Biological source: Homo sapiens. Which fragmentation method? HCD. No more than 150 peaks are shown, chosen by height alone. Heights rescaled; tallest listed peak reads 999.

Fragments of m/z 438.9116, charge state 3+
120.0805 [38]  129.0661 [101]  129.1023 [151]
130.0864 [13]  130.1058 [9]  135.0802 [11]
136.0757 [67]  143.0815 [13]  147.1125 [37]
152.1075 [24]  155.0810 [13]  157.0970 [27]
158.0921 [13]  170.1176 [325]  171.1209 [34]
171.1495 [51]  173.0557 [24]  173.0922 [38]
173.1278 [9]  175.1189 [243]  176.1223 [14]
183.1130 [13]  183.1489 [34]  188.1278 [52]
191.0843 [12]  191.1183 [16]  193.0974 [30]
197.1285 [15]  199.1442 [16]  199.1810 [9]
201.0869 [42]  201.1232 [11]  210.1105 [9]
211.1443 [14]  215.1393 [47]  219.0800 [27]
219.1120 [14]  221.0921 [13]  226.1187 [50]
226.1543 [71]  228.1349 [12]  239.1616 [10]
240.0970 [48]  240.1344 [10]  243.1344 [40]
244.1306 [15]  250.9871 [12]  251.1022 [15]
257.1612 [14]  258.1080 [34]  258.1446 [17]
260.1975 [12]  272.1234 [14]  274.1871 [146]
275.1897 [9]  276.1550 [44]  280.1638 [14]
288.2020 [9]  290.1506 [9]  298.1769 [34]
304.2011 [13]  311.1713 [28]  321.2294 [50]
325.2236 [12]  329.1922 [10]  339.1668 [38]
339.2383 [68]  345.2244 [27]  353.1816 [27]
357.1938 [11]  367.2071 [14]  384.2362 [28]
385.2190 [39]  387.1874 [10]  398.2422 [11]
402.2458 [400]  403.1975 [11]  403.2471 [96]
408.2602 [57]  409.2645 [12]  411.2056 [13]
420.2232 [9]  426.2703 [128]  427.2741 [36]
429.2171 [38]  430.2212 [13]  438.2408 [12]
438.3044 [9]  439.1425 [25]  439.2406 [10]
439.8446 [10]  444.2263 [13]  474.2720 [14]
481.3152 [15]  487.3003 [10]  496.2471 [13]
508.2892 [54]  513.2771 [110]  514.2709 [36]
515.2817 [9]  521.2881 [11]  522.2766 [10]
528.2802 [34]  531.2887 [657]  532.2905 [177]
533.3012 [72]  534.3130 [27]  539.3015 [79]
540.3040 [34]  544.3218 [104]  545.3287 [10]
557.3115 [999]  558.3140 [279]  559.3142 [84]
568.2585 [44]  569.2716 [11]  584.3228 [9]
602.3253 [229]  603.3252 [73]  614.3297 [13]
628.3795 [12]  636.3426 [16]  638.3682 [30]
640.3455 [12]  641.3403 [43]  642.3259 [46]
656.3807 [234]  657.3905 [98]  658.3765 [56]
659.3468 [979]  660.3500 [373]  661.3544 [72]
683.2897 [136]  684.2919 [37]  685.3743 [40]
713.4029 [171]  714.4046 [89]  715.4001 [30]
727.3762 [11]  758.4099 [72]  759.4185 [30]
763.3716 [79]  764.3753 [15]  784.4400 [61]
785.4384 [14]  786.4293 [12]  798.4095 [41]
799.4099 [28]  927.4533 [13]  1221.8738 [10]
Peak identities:
ion	m/z
b5	557.31
y6	659.35
y4	531.29
y3	402.25
y6 isotope	660.35
b5 isotope	558.31
y1	175.12
b6	656.38
y5	602.33
y4 isotope	532.29
b7	713.40
int VG-CO	129.10
y2	274.19
b4	426.27
y4-H2O	513.28
int GA	129.07
y3 isotope	403.25
b7 isotope	714.40
b5 2nd isotope	559.31
b5-H2O	539.30
y5 isotope	603.33
y7	758.41
y6 2nd isotope	661.35
b2	226.15
b3	339.24
b8	784.44
b4-H2O	408.26
b3-H2O	321.23
int EQ-H2O	240.10
y6-NH3	642.33
y6-H2O	641.34
int AE	201.09
y3-NH3	385.22
int PISM	429.22
int AE-CO	173.09
b4 isotope	427.27
int PI-CO	183.15
b5-H2O isotope	540.30
int EQ	258.11
int PIS	298.18
b6-H2O	638.37
y7 isotope	759.42
y3-H2O	384.24
int SM	219.08
int VG	157.10
b8 isotope	785.44
int PIS-H2O	280.16
int PI	211.14
y2-NH3	257.16
y1 isotope	176.12
y1-NH3	158.09
int PISM isotope	430.22
int IS-H2O	183.11
int SM-CO	191.08
int QV	228.13
b4-H2O isotope	409.26
int IS	201.12
y2 isotope	275.19
int IS-CO	173.13
int VG-CO isotope	130.11
Top hit: KPISMVGAEQVR
Estimated probability: 99%
Theoretical neutral mass: 1313.7126 Da | Mass error: +0.3 ppm | Intensity explained: 73% | Bond coverage: 10 of 11 | Measured neutral mass: 1313.713 Da | Stretches of unproven order: K1-P2